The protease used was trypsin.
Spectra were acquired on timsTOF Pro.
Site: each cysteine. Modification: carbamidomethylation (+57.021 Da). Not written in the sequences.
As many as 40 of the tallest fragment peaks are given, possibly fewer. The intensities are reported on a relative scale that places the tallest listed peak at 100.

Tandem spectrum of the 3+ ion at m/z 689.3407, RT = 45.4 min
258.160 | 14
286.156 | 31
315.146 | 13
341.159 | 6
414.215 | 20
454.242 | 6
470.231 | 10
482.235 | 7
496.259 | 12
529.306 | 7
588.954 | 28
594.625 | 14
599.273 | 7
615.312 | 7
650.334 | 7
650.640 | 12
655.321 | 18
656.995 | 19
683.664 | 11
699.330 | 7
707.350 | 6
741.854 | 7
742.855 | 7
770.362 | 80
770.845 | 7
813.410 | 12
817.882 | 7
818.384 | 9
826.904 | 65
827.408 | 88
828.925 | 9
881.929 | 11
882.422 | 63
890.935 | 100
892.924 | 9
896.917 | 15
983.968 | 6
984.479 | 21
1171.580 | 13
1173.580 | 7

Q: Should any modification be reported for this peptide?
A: None.

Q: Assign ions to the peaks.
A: y(4) 470.231; y(5) +E 599.273; y(7) +TL 813.410; y(10) +PNF 1171.580; y(13)++ +SSH 741.854; y(14)++ +G 770.362; y(15)++ +L 826.904; y(16)++ +Q 890.935; y(17)++ +W 983.968; b(2) +VW 286.156; b(3) +Q 414.215; b(15)++ 827.408; y(16)-H2O++ 881.929; y(16)-NH3++ 882.422; b(15)-H2O++ 818.384; a(2) 258.160; precursor-NH3+++ 683.664; int(WQ) 315.146

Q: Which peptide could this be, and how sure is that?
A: VWQLGSSHPNFTLEGHEK (very high, 99%)

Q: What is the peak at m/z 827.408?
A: m/z 827.408 is identified as b(15)++, representing the first 15 residues (VWQLGSSHPNFTLEG), charge 2+.